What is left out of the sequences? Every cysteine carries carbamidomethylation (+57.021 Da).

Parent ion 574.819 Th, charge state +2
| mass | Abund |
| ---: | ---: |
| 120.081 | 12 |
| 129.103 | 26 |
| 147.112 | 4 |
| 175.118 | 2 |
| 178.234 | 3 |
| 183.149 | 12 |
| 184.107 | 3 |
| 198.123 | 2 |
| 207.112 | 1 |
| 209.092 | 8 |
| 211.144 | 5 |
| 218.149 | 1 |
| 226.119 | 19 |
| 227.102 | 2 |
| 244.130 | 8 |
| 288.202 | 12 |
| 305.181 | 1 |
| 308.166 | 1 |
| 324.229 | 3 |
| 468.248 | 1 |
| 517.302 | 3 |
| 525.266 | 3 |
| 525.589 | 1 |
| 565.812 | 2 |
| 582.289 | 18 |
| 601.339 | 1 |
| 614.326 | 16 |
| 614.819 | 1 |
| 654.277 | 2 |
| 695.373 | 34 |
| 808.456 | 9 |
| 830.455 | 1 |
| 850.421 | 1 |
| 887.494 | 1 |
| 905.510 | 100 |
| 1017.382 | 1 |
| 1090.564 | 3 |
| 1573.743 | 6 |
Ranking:
  DKPILGGYSAK - 99%
Modifications: none
Monoisotopic mass: 1147.6237 Da
Intensity explained: 76%
Bonds covered: 10 of 10
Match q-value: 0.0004
Observed mass: 1147.623 Da
Identified fragments: y1-H2O+ 129.103, y1+ 147.112, internal PI-CO 183.149, internal PI 211.144, y2+ 218.149, b2-H2O+ 226.119, b2-NH3+ 227.102, b2+ 244.130, y3+ 305.181, internal PIL 324.229, y4+ 468.248, y10++ 517.302, y5+ 525.266, precursor-H2O++ 565.812, y6+ 582.289, internal PILGGY 601.339, y7+ 695.373, y8+ 808.456, y9-H2O+ 887.494, y9+ 905.510

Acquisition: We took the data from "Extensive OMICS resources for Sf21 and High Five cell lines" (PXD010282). The study covers Spodoptera frugiperda and Trichoplusia ni. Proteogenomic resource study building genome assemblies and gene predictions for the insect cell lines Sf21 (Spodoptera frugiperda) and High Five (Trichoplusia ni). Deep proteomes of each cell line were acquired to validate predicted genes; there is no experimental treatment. Sample details: strain: High Five; material: cells; extract: tryptic peptides, high pH reversed-phase prefractionated; method: MaxQuant Andromeda peak list, HCD FTMS. The digesting enzyme was trypsin. The peak lists were processed by MaxQuant, which moves fragments of known charge to their 1+ m/z.